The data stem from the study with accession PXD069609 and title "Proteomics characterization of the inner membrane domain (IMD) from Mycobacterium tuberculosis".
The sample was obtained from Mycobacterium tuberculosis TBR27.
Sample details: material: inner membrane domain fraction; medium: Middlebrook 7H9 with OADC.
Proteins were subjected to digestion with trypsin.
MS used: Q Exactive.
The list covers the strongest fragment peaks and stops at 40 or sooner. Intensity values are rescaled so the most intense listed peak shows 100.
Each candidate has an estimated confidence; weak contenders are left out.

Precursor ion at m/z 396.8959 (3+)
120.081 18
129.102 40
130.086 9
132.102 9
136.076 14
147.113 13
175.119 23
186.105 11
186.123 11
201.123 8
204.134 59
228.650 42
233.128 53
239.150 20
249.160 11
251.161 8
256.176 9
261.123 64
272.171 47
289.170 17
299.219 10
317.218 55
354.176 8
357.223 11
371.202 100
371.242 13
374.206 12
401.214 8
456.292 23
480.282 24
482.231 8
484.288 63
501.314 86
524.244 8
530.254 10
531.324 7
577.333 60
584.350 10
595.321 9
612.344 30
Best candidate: VRDLQPYIGK
ID confidence: 99%
Close rivals: none
Precursor error: -0.3 ppm; Intensity explained: 70%; Taxon: Mycobacterium tuberculosis; Order taken from the database: V1-R2
Annotation:
120.081 18 b2-NH3++
129.102 40 y1-H2O+
130.086 9 y1-NH3+
132.102 9 ?
136.076 14 Imm-Y
147.113 13 y1+
175.119 23 ?
186.105 11 b3++
186.123 11 y2-H2O+
201.123 8 ?
204.134 59 y2+
228.650 42 ?
233.128 53 int. PY-CO
239.150 20 b2-NH3+
249.160 11 ?
251.161 8 ?
256.176 9 b2+
261.123 64 int. PY
272.171 47 ?
289.170 17 y5++
299.219 10 ?
317.218 55 y3+
354.176 8 b3-NH3+
357.223 11 ?
371.202 100 b3+
371.242 13 ?
374.206 12 int. PYI
401.214 8 ?
456.292 23 a4+
480.282 24 y4+
482.231 8 ?
484.288 63 b4+
501.314 86 ?
524.244 8 ?
530.254 10 ?
531.324 7 ?
577.333 60 y5+
584.350 10 a5+
595.321 9 b5-NH3+
612.344 30 b5+